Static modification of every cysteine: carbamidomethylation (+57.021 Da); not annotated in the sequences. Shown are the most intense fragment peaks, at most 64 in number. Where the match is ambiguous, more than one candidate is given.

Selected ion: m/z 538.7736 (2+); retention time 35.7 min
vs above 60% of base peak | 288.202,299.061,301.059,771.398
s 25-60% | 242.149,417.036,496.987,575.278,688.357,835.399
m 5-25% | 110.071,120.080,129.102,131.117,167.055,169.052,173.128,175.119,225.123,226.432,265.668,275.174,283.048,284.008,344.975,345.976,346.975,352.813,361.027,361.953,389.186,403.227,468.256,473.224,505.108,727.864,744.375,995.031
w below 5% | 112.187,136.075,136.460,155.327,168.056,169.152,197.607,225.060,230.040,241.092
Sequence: LQM(+15.99)LGDDLR, probability 0.99
Mods: oxidation on M3 | Formula: C44H77N13O16S | Calculated monoisotopic mass: 1075.5332 Da | Error: -0.5 ppm | Protein's organism: Homo sapiens | Order taken from the database: L1-Q2, G5-D6
Fragment ions: y1 (175.119), y2 (288.202), y3 (403.227), y5 (575.278), y6 (688.357), y7 (835.399), b2 (242.149), b3 (389.186), y7-CH4SO (771.398), y8-H2O++ (473.224), b2-NH3 (225.123)

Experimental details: This one is from Homo sapiens. Protease used: trypsin. Method used for fragmentation: HCD.